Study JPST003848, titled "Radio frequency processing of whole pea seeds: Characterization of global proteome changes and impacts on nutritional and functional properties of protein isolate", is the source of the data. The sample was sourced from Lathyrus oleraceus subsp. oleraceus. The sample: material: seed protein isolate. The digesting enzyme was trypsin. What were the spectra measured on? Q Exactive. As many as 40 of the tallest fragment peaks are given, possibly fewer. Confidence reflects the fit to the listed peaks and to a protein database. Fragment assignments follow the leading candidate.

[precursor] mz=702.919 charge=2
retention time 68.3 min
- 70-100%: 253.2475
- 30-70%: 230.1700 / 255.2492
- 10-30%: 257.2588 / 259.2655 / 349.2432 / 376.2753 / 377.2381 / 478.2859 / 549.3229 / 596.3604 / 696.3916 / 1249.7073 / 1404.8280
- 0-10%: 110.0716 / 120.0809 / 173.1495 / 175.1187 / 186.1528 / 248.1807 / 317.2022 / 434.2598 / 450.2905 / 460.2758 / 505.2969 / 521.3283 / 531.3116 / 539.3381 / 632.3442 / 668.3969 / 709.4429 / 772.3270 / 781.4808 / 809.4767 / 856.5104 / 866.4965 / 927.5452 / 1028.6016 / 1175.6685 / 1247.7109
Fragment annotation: y1+ +K(+229.16) 376.28; y2+ +Y 539.34; y3+ +G 596.36; y4+ +L 709.44; y5+ +F 856.51; y6+ +A 927.55; y7+ +T 1028.60; b1+ +(+229.16)-F 377.24; b2+ +T 478.29; b3+ +A 549.32; b4+ +F 696.39; b5+ +L 809.48; b6+ +G 866.50; b2-H2O+ 460.28; b3-H2O+ 531.31; a1+ 349.24; a2+ 450.29; a3+ 521.33; a4+ 668.40; a5+ 781.48; p+ 1404.83; imm. F 120.08; cleaved tag 230.17
ID: (+229.16)-FTAFLGYK(+229.16) (prob. 99%)
Chemical formula: C64[13C]8H107N11[15N]2O15
Intensity explained: 47%
From protein: 60S ribosomal protein L3 (KIW84_065169, A0A9D4WFY5)
Location: 43-50
Taxon: Pisum sativum
Neutral mass: 1403.823 Da
Order taken from the database: none